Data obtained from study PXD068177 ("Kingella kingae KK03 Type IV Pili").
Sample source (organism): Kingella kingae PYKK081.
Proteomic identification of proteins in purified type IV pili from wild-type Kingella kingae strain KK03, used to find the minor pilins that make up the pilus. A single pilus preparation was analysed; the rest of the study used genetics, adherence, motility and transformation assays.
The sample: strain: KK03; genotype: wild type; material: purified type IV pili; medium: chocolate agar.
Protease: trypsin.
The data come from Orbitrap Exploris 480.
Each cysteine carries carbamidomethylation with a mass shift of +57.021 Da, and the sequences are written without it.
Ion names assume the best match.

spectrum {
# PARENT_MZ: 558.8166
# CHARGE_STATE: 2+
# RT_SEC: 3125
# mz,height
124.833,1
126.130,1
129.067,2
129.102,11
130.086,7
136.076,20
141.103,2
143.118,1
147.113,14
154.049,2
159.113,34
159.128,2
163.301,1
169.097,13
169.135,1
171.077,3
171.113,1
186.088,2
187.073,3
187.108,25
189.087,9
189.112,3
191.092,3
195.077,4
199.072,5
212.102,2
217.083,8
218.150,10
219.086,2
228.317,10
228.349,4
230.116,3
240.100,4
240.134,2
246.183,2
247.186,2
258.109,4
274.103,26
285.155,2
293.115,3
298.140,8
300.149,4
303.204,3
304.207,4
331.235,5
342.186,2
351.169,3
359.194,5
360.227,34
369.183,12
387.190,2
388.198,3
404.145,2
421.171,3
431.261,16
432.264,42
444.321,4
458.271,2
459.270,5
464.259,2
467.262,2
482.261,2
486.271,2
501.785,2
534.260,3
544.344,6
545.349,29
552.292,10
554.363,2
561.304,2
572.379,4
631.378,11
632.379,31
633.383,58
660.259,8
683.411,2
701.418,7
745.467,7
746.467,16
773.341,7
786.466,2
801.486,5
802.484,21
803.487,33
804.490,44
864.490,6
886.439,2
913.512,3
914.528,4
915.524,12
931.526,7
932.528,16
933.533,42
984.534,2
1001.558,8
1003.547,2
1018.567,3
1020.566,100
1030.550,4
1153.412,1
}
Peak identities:
129.102 y1-H2O
130.086 y1-NH3
147.113 y1
159.113 a2
169.097 b2-H2O
187.108 b2
246.183 y2
298.140 b3-H2O
303.204 y3
360.227 y4
431.261 y5
544.344 y6
631.378 y7
801.486 y9
913.512 y10-NH3
Candidate: VSEGLSLAGGVK [almost certain]
Mods: none; Theoretical neutral mass: 1115.6186 Da; Precursor mass error: +0.0 ppm; Backbone bonds with an ion: 9 of 11; Source protein: PilA1 (pilA1, D4P8A2); Taxon: Kingella kingae; Neutral mass: 1115.619 Da; Order not shown by the fragments: V1-S2, G4-L5